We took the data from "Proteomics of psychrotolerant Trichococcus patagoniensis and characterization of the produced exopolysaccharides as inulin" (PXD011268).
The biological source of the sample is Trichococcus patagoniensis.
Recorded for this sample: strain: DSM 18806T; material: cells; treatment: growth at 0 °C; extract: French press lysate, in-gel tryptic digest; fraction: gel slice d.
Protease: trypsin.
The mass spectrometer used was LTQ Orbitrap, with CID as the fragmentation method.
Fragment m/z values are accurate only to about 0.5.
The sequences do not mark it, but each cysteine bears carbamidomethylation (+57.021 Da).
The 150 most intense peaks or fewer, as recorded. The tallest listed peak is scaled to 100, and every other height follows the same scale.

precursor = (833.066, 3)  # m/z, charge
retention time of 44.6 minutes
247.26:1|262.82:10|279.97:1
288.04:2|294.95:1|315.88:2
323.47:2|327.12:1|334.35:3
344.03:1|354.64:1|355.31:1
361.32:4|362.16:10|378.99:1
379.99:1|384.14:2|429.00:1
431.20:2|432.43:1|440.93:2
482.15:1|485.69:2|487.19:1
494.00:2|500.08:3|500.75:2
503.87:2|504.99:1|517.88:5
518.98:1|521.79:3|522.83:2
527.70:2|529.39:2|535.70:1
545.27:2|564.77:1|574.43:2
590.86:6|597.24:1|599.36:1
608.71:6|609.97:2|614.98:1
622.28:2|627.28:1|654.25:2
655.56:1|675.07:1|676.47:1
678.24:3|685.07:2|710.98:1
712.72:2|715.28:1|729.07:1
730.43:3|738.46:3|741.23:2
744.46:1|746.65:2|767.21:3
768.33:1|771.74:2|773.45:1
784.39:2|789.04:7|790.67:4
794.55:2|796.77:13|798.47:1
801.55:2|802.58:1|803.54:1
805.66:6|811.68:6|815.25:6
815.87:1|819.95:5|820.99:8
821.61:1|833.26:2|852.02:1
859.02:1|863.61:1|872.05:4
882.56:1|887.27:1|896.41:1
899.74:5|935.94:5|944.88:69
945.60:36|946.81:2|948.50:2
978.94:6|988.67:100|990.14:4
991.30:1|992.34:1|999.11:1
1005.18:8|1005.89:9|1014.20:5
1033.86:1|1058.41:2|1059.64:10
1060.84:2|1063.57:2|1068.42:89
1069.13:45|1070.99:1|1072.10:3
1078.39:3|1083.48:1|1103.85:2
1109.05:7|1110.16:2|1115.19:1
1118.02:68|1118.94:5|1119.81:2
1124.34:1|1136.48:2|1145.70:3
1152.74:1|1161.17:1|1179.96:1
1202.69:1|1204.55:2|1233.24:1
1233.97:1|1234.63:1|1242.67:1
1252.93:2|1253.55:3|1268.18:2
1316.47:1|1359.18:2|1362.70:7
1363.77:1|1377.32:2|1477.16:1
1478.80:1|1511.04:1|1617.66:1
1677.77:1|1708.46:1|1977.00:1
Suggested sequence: DM[Oxidation]VCSPGGTTIEAVAELEKNGFR (firm)
Modifications: oxidation on M2 | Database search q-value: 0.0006 | Source protein: Pyrroline-5-carboxylate reductase (proC, A0A2T5IQG6) | Organism: Trichococcus patagoniensis | Precursor neutral mass: 2496.176 Da | Order not fixed by the main ion series: D1-M2, P6-T10, E12-R23
What each peak is:
- 262.82: b2
- 362.16: b3 or y3-17
- 738.46: y13(2+)
- 935.94: y18-18(2+)
- 944.88: y18(2+)
- 988.67: y19(2+)
- 1059.64: y20-18(2+) or b20(2+)
- 1068.42: y20(2+)
- 1109.05: y21-18(2+)
- 1118.02: y21(2+)
- 1362.70: y12
- 1363.77: y12 isotope